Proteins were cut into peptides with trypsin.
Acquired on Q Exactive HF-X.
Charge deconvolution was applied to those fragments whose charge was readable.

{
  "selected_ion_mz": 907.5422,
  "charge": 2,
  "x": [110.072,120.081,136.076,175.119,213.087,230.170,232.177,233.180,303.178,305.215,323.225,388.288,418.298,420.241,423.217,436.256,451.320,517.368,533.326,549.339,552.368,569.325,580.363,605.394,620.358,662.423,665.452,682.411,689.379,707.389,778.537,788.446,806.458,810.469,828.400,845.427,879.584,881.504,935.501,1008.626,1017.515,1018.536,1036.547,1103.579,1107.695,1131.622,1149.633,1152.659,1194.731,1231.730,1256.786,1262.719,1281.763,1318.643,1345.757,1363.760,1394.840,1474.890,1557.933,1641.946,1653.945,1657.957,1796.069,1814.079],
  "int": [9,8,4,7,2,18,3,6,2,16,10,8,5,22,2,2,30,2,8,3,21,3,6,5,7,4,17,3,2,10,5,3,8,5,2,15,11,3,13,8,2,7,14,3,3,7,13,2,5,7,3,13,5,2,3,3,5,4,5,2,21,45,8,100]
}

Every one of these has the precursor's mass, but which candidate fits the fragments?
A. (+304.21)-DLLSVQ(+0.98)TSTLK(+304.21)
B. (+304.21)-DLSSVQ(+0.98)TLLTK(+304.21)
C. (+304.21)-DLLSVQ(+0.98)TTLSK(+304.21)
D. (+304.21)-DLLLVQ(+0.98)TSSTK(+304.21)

(+304.21)-DLSSVQ(+0.98)TLLTK(+304.21), candidate B.

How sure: 0.99
Peaks accounted for: whole tag 305.215, b1 420.241, y1 451.320, b2 533.326, y2 552.368, b3 620.358, y3 665.452, b4-18 689.379, b4 707.389, y4 778.537, b5-18 788.446, b5 806.458, y5 879.584, b6 935.501, y6 1008.626, b7-18 1018.536, b7 1036.547, y7 1107.695, b8-18 1131.622, b8 1149.633, y8 1194.731, b9 1262.719, y9 1281.763, b10-18 1345.757, b10 1363.760, y10 1394.840, p 1814.079